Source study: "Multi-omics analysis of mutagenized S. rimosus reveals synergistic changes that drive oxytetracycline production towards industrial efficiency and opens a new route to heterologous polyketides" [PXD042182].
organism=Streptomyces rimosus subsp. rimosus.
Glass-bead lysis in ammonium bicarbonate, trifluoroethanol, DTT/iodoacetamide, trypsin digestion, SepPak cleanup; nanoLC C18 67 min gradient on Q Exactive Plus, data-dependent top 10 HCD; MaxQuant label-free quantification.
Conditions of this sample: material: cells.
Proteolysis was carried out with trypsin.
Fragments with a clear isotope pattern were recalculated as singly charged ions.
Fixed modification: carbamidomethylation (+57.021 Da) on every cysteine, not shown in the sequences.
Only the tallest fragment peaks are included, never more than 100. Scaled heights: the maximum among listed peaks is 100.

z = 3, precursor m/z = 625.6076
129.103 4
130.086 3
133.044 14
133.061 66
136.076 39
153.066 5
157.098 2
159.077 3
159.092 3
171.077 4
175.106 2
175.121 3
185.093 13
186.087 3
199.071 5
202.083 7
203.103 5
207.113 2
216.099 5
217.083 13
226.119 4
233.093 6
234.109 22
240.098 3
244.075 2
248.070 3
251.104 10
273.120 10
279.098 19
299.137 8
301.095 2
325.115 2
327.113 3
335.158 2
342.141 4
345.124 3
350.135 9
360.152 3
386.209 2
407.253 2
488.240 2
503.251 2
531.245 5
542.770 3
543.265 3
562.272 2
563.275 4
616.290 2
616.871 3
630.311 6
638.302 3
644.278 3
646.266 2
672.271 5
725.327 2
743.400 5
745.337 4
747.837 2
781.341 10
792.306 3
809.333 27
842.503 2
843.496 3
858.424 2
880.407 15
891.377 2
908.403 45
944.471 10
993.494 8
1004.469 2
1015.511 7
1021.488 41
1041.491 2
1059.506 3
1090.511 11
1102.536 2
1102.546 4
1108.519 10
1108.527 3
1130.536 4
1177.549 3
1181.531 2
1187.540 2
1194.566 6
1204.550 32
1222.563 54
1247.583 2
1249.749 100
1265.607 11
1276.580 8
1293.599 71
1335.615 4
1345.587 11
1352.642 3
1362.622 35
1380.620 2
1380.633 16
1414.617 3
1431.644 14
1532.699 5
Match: YDAANHHVISNASCTTN 0.99
Modified residues: only the fixed ones
Elemental formula: C76H115N25O29S
Share of listed intensity explained: 69%
Backbone bonds with an ion: 13 of 16
Protein match: Glyceraldehyde-3-phosphate dehydrogenase 2 (gap2, A0ABY3Z951)
Position in protein: 140-156
Species: Streptomyces rimosus
Stretches of unproven order: Y1-D2, A4-H6
Identified fragments: 133.044 = immonium C(cam); 133.061 = y1; 136.076 = immonium Y; 159.077 = internal AS; 175.106 = internal TT-28; 185.093 = internal TT-18; 186.087 = internal AN; 202.083 = internal SN; 203.103 = internal TT; 216.099 = y2-18; 217.083 = y2-17; 234.109 = y2; 248.070 = internal SC; 251.104 = a2; 273.120 = internal SNA; 279.098 = b2; 335.158 = y3; 350.135 = b3; 360.152 = internal SNAS; 488.240 = internal NHHV; 638.302 = b12-18^2+; 644.278 = a6; 672.271 = b6; 781.341 = a7; 792.306 = b7-17; 809.333 = b7; 880.407 = a8; 891.377 = b8-17; 908.403 = b8; 993.494 = a9; 1004.469 = b9-17; 1021.488 = b9; 1090.511 = b10-18; 1108.519 = b10; 1194.566 = a11; 1204.550 = b11-18; 1222.563 = b11; 1265.607 = a12; 1276.580 = b12-17; 1293.599 = b12; 1352.642 = a13; 1362.622 = b13-18; 1380.633 = b13